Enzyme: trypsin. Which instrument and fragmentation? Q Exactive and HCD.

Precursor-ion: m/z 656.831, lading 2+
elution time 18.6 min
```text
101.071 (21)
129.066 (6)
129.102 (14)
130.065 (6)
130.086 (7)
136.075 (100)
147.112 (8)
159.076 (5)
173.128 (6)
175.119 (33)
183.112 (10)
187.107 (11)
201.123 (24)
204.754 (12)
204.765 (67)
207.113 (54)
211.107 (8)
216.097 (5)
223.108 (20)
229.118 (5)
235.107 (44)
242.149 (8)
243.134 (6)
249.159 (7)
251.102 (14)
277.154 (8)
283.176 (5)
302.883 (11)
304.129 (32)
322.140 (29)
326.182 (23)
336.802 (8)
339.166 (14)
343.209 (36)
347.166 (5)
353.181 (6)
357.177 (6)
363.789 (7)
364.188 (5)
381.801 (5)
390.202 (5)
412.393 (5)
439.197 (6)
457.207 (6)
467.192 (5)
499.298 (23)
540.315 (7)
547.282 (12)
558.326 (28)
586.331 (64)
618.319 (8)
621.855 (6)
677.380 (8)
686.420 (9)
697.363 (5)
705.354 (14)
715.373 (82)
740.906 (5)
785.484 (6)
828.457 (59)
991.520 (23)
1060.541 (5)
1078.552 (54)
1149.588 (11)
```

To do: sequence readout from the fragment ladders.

Precursor neutral mass is 1311.647 Da (m/z 656.831, charge state 2+).

Start at 19.018 (water plus a proton) and follow the y series from the C-terminus:
y1 175.119: +156.101 = R
y3 343.209: +168.090 = a gap that fits A + P (order open)
y(n) 499.298: +156.089 = a gap that fits R, or G + V (order open)
y(n) 586.331: +87.033 = S
y(n) 715.373: +129.042 = E
y(n) 828.457: +113.084 = L/I
y(n) 991.520: +163.063 = Y
y(n) 1078.552: +87.032 = S
y(n) 1149.588: +71.036 = A
Delta mass, final y ion to intact peptide (MH+): 163.07 = Y

Series: b; read from: N-terminus; start: a proton (1.007):
b2 235.107: +234.100 = a gap that fits A + Y, or F + S, or H + P (order open)
b3 322.140: +87.033 = S

These singly charged ions give only part of the sequence: YASYLES<156.089><168.090>R. I and L are not distinguished.

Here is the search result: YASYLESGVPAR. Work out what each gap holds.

156.089: GV, 156.090 by calculation
168.090: PA, 168.090 by calculation
Peptide mass: 1311.646 Da (calculated).

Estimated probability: 99%
Identified fragments:
136.075 → Imm-Y
715.373 → y_7
586.331 → y_6
828.457 → y_8
207.113 → a_2
1078.552 → y_10
235.107 → b_2
343.209 → y_3
175.119 → y_1
304.129 → b_3-H2O
322.140 → b_3
991.520 → y_9
326.182 → y_3-NH3
499.298 → y_5
223.108 → internal SY-CO
251.102 → internal SY
1149.588 → y_11
277.154 → internal YL
249.159 → internal YL-CO
243.134 → internal LE
467.192 → b_4-H2O
159.076 → internal AS
364.188 → internal SYL
697.363 → y_7-H2O
1060.541 → y_10-H2O
Probable second peptide in the scan: EVQLQQSGAELVKPGASVK [z=3] - y_1 147.112, b_2 229.118, b_3 357.177, y_6 558.326, y_7 686.420, y_8 785.484